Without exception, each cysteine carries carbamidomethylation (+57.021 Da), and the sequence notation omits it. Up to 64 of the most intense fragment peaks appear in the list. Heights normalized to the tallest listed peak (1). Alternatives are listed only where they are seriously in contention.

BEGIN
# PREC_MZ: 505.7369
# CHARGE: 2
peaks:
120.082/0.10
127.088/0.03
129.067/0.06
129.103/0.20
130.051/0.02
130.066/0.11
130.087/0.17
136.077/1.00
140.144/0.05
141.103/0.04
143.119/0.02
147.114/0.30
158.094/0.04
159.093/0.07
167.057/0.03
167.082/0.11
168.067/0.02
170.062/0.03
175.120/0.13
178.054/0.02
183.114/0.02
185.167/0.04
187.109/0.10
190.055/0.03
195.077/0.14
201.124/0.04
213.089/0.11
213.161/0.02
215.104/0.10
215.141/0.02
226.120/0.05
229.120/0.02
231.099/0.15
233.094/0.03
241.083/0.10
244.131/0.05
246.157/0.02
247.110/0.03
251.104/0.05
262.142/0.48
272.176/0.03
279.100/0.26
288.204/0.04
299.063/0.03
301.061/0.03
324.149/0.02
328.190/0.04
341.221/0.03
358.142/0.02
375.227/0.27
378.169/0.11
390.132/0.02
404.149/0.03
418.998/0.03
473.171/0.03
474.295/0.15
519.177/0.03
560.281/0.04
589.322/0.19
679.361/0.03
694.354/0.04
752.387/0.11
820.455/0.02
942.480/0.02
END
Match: EEYDVLDK [0.99]
Modified residues: none
Elemental formula: C44H67N9O18
Error: -1.1 ppm
Share of listed intensity explained: 69%
Bonds covered: 6 of 7
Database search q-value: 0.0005
From protein: T-cell surface glycoprotein CD3 zeta chain (CD247, P20963)
Protein positions: 81-88
Precursor neutral mass: 1009.459 Da
Peak assignments:
ion	m/z
y1+ +K	147.114
y2+ +D	262.142
y3+ +L	375.227
y4+ +V	474.295
y5+ +D	589.322
y6+ +Y	752.387
y1-H2O+	129.103
y1-NH3+	130.087
y2-H2O+	244.131
b2-H2O+	241.083
b3-H2O+	404.149
b4-H2O+	519.177
a2+	231.099
internal VL-CO	185.167
internal DV-CO	187.109
internal LD-CO	201.124
internal VL	213.161
internal DV	215.104
internal LD	229.120
internal YD-CO	251.104
internal YD	279.100
internal DVL	328.190
internal YDV	378.169
Imm-Y	136.077

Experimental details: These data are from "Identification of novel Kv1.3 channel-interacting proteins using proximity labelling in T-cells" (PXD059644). The sample was obtained from Homo sapiens. Sample details: strain: Jurkat clone E6-1; material: cells; medium: RPMI-1640 with 10% FBS. Peptides were generated by digestion with trypsin. Instrument of acquisition: Q Exactive. Charge deconvolution was applied to those fragments whose charge was readable.